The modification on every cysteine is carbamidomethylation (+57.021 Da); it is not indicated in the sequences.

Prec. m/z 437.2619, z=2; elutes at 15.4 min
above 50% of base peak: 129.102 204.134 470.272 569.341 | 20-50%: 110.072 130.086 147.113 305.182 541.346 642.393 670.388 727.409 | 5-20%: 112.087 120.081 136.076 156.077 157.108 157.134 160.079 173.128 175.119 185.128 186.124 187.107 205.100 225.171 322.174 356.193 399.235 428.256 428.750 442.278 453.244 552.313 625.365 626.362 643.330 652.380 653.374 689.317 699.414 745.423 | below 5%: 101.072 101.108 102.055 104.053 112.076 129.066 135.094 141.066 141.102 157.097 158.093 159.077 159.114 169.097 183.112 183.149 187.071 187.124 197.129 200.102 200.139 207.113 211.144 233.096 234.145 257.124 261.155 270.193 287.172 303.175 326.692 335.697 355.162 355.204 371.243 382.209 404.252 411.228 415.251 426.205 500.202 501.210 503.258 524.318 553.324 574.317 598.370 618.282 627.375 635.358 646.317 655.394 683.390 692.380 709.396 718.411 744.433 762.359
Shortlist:
- RIEAVTGK | 99%
Modifications: none; Formula: C37H68N12O12; Monoisotopic mass: 872.5080 Da; Share of listed intensity explained: 69%; Cleavages seen: 6 of 7; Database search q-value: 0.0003; Taxon: Bacillus amyloliquefaciens
Explained peaks:
101.108 → imm(K)
102.055 → imm(E)
112.087 → imm(R-NH3)
129.102 → y(1)-H2O
130.086 → y(1)-NH3
141.066 → int(TG-H2O)
147.113 → y(1)
159.077 → int(TG)
186.124 → y(2)-H2O
187.107 → y(2)-NH3
204.134 → y(2)
270.193 → b(2)
287.172 → y(3)-H2O
305.182 → y(3)
326.692 → b(6)-H2O^2
335.697 → b(6)^2
355.204 → b(7)-H2O^2
371.243 → a(3)
382.209 → b(3)-NH3
399.235 → b(3)
404.252 → y(4)
428.256 → parent-H2O^2
428.750 → parent-NH3^2
442.278 → a(4)
453.244 → b(4)-NH3
470.272 → b(4)
541.346 → a(5)
552.313 → b(5)-NH3
569.341 → b(5)
642.393 → a(6)
652.380 → b(6)-H2O
670.388 → b(6)
699.414 → a(7)
709.396 → b(7)-H2O
727.409 → b(7)

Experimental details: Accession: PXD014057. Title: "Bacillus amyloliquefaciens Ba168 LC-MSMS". The sample under study is from Bacillus amyloliquefaciens. Recorded for this sample: strain: Ba168 (CGMCC 6462); material: culture supernatant proteins; medium: inorganic nitrogen medium (glucose, ammonium sulfate); time: 72 h; extract: ammonium sulfate precipitate, tryptic digest. Cleaved with trypsin. Instrument used: Q Exactive.